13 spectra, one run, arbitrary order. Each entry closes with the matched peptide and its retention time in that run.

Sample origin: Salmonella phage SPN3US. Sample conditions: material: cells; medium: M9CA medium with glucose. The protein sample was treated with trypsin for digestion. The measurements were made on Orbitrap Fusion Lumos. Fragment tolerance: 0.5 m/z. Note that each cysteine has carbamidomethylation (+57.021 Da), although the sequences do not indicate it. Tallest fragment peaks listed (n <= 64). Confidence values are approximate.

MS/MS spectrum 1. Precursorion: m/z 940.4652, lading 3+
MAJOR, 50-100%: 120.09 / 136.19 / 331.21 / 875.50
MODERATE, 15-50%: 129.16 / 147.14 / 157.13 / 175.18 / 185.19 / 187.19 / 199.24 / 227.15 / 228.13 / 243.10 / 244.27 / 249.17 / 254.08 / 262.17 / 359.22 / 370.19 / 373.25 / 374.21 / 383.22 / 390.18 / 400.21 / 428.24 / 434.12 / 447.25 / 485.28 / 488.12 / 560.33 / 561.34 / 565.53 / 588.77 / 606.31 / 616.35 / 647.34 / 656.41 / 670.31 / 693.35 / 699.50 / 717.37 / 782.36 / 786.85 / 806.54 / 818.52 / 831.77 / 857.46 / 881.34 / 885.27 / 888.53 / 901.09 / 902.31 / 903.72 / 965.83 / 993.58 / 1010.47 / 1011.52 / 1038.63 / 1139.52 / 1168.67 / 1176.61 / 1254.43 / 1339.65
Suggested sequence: AIDFTLRDDEYLLDTYGTTGIDGVR 0.99
Peaks accounted for: 120.09 [F immonium], 136.19 [Y immonium], 157.13 [a2 or y1-H2O], 175.18 [y1], 185.19 [b2], 331.21 [y3], 359.22 [y7 2+], 428.24 [y4-H2O], 447.25 [b4], 588.77 [b10 2+], 616.35 [y6], 670.31 [b11 2+], 717.37 [y7], 818.52 [y8], 857.46 [y9-H2O], 875.50 [y9], 1038.63 [y10], 1139.52 [y11], 1176.61 [b10], 1339.65 [b11]
Recorded at 97.4 min

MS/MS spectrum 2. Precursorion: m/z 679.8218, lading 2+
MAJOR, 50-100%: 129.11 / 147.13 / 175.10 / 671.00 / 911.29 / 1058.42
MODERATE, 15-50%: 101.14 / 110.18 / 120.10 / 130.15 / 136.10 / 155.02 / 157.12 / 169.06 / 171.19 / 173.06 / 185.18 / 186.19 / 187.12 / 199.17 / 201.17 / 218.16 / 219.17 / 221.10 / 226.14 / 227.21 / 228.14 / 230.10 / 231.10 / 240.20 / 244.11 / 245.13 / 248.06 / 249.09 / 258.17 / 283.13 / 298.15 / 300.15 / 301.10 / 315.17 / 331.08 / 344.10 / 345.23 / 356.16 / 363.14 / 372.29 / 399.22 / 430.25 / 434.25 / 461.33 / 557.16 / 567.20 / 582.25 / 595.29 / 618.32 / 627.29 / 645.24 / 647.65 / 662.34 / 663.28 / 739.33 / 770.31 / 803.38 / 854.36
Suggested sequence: ATQFGDGSFTTAR 0.99
Peaks accounted for: 120.10 [F immonium], 155.02 [b2-H2O], 157.12 [y1-H2O], 173.06 [b2], 175.10 [y1], 283.13 [b3-H2O], 301.10 [b3], 430.25 [y4-H2O or b4-H2O], 595.29 [y5], 671.00 [precursor-H2O 2+], 739.33 [y7], 854.36 [y8], 911.29 [y9 or b9], 1058.42 [y10]
Recorded at 40.5 min

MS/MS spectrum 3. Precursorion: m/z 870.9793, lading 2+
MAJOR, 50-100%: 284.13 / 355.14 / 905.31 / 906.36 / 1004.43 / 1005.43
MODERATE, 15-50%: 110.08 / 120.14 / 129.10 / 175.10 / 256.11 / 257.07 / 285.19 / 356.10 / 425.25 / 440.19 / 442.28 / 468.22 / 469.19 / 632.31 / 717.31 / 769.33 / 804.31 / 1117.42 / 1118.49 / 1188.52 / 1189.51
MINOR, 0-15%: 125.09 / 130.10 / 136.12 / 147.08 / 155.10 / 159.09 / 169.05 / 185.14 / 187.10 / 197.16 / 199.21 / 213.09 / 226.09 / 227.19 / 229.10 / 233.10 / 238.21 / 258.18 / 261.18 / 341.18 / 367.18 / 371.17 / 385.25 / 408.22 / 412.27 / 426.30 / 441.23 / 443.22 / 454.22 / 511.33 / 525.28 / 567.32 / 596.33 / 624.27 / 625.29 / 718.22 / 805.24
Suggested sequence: VGIPWAIVTSGSMPVAR 0.99
Peaks accounted for: 129.10 [a2], 159.09 [W immonium], 175.10 [y1], 229.10 [y2-NH3], 367.18 [b4], 442.28 [y4], 525.28 [a5], 596.33 [a6], 624.27 [b6], 717.31 [y7], 718.22 [y7 isotope], 804.31 [y8], 805.24 [y8 isotope], 905.31 [y9], 1004.43 [y10], 1117.42 [y11], 1188.52 [y12]
Recorded at 84.6 min

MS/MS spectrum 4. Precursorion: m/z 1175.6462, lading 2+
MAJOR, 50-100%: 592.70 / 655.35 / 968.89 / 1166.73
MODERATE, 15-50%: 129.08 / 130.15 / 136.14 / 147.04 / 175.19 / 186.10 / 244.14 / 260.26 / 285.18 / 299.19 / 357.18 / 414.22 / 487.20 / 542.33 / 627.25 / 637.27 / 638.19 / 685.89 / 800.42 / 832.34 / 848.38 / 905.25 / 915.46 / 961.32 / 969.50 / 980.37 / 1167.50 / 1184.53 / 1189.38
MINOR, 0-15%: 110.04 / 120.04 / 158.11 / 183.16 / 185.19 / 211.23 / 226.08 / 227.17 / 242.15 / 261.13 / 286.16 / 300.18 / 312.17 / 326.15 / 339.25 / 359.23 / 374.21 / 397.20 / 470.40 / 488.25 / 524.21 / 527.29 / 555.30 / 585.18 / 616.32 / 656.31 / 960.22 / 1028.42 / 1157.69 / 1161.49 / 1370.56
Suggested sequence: NALDKIPLDADLRDAIELAQR 0.99
Peaks accounted for: 158.11 [a2 or y1-NH3], 175.19 [y1], 186.10 [b2], 285.18 [y2-H2O], 299.19 [b3], 357.18 [y3-NH3], 374.21 [y3], 397.20 [b4-NH3], 414.22 [b4], 487.20 [y4], 488.25 [y4 isotope], 524.21 [b5-H2O], 542.33 [b5], 592.70 [y10 2+], 616.32 [y5], 655.35 [b6], 656.31 [b6 isotope], 685.89 [y12 2+], 800.42 [y7], 848.38 [y15 2+], 905.25 [y16 2+], 915.46 [y8], 960.22 [y17-H2O 2+], 968.89 [y17 2+], 1166.73 [precursor-H2O 2+], 1184.53 [y10]
Recorded at 91.1 min

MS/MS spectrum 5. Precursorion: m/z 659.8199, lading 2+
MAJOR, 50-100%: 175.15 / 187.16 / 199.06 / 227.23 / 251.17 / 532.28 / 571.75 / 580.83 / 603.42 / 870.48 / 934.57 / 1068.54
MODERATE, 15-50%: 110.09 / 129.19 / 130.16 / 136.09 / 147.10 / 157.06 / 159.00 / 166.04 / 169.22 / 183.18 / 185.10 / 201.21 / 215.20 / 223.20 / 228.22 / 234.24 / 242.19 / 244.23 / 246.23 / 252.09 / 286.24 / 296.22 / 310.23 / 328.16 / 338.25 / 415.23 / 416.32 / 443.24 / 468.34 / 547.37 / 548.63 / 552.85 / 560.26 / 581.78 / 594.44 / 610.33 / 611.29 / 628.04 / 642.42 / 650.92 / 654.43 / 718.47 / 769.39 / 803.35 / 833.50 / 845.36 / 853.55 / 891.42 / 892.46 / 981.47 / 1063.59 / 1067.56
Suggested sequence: ASPETDSVPM[Oxidation]LR 0.99
Peaks accounted for: 159.00 [b2], 175.15 [y1], 532.28 [y4 or y9 2+], 580.83 [y10 2+], 650.92 [precursor-H2O 2+], 718.47 [y6], 769.39 [b8-H2O], 833.50 [y7], 934.57 [y8], 1063.59 [y9]
Recorded at 47.9 min

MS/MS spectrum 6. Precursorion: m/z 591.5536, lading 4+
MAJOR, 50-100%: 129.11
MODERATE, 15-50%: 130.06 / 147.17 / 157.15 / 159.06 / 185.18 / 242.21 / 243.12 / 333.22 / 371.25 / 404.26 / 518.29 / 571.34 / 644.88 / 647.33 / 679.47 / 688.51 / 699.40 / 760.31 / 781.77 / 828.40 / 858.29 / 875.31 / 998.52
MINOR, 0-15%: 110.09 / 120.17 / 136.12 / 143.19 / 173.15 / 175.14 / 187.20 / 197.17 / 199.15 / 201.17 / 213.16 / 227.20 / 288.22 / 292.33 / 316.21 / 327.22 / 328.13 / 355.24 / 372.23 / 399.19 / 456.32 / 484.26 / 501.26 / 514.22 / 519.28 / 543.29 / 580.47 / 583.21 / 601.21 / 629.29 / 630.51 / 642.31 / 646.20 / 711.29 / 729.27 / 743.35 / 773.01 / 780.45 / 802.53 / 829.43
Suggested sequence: LKELYKPETGESLDNQNAWK 0.99
Peaks accounted for: 129.11 [y1-H2O], 136.12 [Y immonium], 147.17 [y1], 159.06 [W immonium], 242.21 [b2], 316.21 [y2-NH3], 333.22 [y2], 371.25 [b3], 404.26 [y3], 456.32 [a4], 484.26 [b4], 501.26 [y4-NH3 or b8 2+], 518.29 [y4], 519.28 [y4 isotope], 571.34 [b10-H2O 2+], 580.47 [b10 2+], 629.29 [y5-NH3 or b5-H2O], 644.88 [b11 2+], 646.20 [y5], 647.33 [b5], 679.47 [b12-H2O 2+], 688.51 [b12 2+], 743.35 [y6-NH3], 760.31 [y6], 802.53 [b14 2+], 875.31 [y7]
Recorded at 51.3 min

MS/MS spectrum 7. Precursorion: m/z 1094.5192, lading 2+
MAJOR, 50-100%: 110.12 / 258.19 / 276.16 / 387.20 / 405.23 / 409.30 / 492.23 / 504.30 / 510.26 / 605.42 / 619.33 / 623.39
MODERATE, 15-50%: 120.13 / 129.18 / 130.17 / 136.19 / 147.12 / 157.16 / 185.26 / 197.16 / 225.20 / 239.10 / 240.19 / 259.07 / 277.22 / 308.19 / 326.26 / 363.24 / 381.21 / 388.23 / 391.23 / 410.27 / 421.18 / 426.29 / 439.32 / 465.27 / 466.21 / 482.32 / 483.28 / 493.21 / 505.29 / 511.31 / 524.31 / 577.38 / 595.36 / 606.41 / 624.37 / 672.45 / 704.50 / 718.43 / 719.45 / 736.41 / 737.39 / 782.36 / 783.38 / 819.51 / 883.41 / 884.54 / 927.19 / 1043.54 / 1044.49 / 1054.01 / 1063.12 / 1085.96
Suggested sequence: ALSHTLLM[Oxidation]FDNFYDVEEK 0.99
Peaks accounted for: 110.12 [H immonium], 120.13 [F immonium], 129.18 [y1-H2O], 136.19 [Y immonium], 147.12 [y1], 157.16 [a2], 185.26 [b2], 276.16 [y2], 381.21 [a4], 391.23 [b4-H2O], 405.23 [y3], 409.30 [b4], 410.27 [b4 isotope], 482.32 [a5], 492.23 [b5-H2O], 493.21 [b5-H2O isotope], 504.30 [y4], 505.29 [y4 isotope], 510.26 [b5], 511.31 [b5 isotope], 595.36 [a6], 605.42 [b6-H2O], 606.41 [b6-H2O isotope], 619.33 [y5], 623.39 [b6], 624.37 [b6 isotope], 718.43 [b7-H2O], 736.41 [b7], 737.39 [b7 isotope], 782.36 [y6], 883.41 [b8], 1043.54 [y8]
Recorded at 83.4 min

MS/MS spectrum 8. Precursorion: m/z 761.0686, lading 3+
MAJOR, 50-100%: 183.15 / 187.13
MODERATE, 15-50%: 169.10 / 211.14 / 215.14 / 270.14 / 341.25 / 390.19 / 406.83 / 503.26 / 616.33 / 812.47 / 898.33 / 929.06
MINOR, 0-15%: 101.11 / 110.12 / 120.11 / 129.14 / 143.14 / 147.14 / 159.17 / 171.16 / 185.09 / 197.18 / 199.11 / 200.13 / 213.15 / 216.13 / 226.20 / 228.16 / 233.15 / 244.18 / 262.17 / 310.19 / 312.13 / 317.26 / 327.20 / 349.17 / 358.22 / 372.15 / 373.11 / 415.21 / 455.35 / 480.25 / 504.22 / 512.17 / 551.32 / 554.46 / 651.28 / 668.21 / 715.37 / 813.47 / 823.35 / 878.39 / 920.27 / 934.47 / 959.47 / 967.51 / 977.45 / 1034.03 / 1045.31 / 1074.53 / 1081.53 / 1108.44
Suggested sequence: TLPIPNHYGVDDFPVIIQDK 0.98
Peaks accounted for: 110.12 [H immonium], 120.11 [F immonium], 129.14 [y1-H2O], 147.14 [y1], 187.13 [a2], 197.18 [b2-H2O], 213.15 [b4 2+], 215.14 [b2], 244.18 [y2-H2O], 262.17 [y2], 312.13 [b3], 358.22 [y6 2+], 372.15 [y3-H2O], 373.11 [y3-NH3], 390.19 [y3], 406.83 [y7 2+], 480.25 [y8 2+], 503.26 [y4], 616.33 [y5], 715.37 [y6], 812.47 [y7], 813.47 [y7 isotope], 823.35 [y14 2+], 929.06 [y16 2+], 959.47 [y8], 1034.03 [y18 2+], 1081.53 [y19-H2O 2+]
Recorded at 78.1 min

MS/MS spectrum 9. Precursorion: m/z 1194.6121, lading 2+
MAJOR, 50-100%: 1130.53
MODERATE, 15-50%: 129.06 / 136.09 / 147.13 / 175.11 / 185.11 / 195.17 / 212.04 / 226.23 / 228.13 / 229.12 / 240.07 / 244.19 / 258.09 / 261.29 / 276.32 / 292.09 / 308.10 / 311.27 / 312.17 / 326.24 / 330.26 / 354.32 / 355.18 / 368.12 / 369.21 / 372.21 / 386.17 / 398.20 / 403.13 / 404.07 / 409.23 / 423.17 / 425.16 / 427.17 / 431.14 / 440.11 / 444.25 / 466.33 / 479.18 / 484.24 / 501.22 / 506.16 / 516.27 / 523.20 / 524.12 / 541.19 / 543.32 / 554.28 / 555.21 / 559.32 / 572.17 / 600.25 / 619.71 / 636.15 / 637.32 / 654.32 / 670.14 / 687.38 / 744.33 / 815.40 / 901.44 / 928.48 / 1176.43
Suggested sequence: NPNNTIFTGTTALDLAGSVEQPK 0.99
Peaks accounted for: 129.06 [y1-H2O], 147.13 [y1], 212.04 [b2], 244.19 [y2], 308.10 [b3-H2O], 326.24 [b3], 355.18 [y3-NH3], 372.21 [y3], 423.17 [b4-NH3], 440.11 [b4], 484.24 [y4-NH3], 501.22 [y4], 523.20 [b5-H2O], 541.19 [b5], 600.25 [y5], 637.32 [b6-NH3], 654.32 [b6], 687.38 [y6], 744.33 [y7], 815.40 [y8], 928.48 [y9]
Recorded at 85.5 min

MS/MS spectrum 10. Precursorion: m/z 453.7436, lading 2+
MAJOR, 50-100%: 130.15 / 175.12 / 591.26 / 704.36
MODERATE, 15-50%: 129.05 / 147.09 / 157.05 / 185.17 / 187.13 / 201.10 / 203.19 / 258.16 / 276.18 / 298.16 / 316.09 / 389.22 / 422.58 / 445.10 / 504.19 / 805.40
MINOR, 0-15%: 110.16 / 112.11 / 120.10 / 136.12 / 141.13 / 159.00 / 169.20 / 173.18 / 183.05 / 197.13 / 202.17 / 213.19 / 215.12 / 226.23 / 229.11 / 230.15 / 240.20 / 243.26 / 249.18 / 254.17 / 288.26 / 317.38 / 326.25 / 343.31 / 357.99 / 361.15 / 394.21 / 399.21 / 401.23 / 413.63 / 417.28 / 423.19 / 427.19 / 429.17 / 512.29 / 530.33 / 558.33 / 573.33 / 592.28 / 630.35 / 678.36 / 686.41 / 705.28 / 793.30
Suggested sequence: TTLSDIEK 0.99
Peaks accounted for: 129.05 [y1-H2O], 147.09 [y1], 175.12 [a2], 185.17 [b2-H2O], 203.19 [b2], 258.16 [y2-H2O], 276.18 [y2], 288.26 [a3], 298.16 [b3-H2O], 316.09 [b3], 389.22 [y3], 504.19 [y4], 573.33 [y5-H2O], 591.26 [y5], 592.28 [y5 isotope], 686.41 [y6-H2O], 704.36 [y6], 705.28 [y6 isotope], 805.40 [y7]
Recorded at 41.9 min

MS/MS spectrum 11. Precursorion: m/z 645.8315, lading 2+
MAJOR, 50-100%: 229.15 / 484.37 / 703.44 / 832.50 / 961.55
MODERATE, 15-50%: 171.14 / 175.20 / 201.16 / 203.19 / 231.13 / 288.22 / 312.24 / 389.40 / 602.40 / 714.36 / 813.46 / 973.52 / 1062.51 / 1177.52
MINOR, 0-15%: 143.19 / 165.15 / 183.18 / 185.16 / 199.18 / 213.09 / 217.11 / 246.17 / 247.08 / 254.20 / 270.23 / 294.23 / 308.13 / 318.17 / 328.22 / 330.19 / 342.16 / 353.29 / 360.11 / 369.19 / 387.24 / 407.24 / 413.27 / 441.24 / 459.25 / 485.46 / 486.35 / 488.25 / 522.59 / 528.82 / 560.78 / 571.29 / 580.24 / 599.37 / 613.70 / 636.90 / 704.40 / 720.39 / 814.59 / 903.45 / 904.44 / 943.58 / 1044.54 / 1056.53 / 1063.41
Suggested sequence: LDTEETNVTLR 0.99
Peaks accounted for: 175.20 [y1], 201.16 [a2], 229.15 [b2], 270.23 [y2-H2O], 288.22 [y2], 312.24 [b3-H2O], 330.19 [b3], 389.40 [y3], 441.24 [b4-H2O], 459.25 [b4], 488.25 [y4], 602.40 [y5], 636.90 [precursor-H2O 2+], 703.44 [y6], 704.40 [y6 isotope], 832.50 [y7], 943.58 [y8-H2O], 961.55 [y8], 1044.54 [y9-H2O], 1062.51 [y9], 1063.41 [y9 isotope], 1177.52 [y10]
Recorded at 51.7 min

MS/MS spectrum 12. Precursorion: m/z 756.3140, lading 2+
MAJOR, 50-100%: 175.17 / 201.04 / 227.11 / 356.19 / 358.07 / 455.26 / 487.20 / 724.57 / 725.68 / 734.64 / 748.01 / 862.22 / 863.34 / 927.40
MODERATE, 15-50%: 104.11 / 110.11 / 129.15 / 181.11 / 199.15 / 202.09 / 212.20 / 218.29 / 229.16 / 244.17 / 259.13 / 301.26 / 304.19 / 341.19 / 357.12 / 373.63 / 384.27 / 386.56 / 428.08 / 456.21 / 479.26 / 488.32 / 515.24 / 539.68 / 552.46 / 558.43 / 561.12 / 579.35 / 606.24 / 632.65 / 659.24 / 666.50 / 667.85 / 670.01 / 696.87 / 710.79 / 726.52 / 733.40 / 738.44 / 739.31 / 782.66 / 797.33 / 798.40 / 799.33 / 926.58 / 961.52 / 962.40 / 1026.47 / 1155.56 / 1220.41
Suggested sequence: MPEEVEAM[Oxidation]EM[Oxidation]QR 0.99
Peaks accounted for: 175.17 [y1], 201.04 [a2], 229.16 [b2], 358.07 [b3], 487.20 [b4], 579.35 [y4], 797.33 [y6]
Recorded at 43.6 min

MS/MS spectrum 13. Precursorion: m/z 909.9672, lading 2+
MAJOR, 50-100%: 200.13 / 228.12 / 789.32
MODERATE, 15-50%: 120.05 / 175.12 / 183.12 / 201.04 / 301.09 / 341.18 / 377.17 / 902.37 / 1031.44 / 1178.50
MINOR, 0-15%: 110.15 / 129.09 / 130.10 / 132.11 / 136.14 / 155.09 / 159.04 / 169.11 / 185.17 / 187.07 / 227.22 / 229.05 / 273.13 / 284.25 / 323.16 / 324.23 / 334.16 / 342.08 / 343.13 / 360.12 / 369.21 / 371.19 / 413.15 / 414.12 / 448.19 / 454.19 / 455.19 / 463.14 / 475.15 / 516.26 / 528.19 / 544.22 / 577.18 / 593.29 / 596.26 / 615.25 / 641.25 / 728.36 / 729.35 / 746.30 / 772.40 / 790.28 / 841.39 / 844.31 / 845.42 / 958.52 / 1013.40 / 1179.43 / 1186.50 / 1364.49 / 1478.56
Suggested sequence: NLINWFEIPVTDMAR 0.99
Peaks accounted for: 120.05 [F immonium], 159.04 [W immonium], 175.12 [y1], 200.13 [a2], 228.12 [b2], 323.16 [b3-H2O], 341.18 [b3], 360.12 [y3-NH3], 377.17 [y3], 455.19 [b4], 475.15 [y4-NH3], 516.26 [y9 2+], 593.29 [y5], 641.25 [b5], 772.40 [y7-NH3], 789.32 [y7], 790.28 [y7 isotope], 902.37 [y8], 1031.44 [y9], 1178.50 [y10], 1179.43 [y10 isotope], 1364.49 [y11], 1478.56 [y12]
Recorded at 103.6 min